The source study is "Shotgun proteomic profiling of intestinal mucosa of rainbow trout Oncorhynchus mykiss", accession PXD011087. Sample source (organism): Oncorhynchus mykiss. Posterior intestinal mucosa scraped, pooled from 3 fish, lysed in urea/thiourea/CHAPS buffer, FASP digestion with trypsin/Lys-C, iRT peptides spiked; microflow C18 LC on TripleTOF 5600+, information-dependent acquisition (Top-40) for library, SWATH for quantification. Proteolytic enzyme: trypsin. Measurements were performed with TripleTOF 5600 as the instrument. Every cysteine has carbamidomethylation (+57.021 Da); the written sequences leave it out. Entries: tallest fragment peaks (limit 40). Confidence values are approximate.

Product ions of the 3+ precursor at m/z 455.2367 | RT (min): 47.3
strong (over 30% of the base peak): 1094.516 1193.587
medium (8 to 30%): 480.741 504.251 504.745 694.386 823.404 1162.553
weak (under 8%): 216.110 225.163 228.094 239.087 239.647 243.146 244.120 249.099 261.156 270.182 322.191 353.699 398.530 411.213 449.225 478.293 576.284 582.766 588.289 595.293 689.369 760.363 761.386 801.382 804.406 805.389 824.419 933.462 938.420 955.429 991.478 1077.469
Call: GLVSGEDIDRFR
Assignment confidence: high
Close rivals: none close
PTMs: none; Molecular formula: C58H94N18O20; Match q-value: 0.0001; Measured neutral mass: 1362.688 Da; Order not shown by the fragments: G1-L2, G5-E6, I8-D9
Assignments: {"y3++": 239.647, "b3": 270.182, "y2": 322.191, "y5++": 353.699, "y6++": 411.213, "prec-H2O+++": 449.225, "y3": 478.293, "y8++": 504.251, "y4-NH3": 576.284, "y10-H2O++": 588.289, "b11++": 595.293, "y5-NH3": 689.369, "y6-NH3": 804.406, "y9": 1094.516, "y10": 1193.587}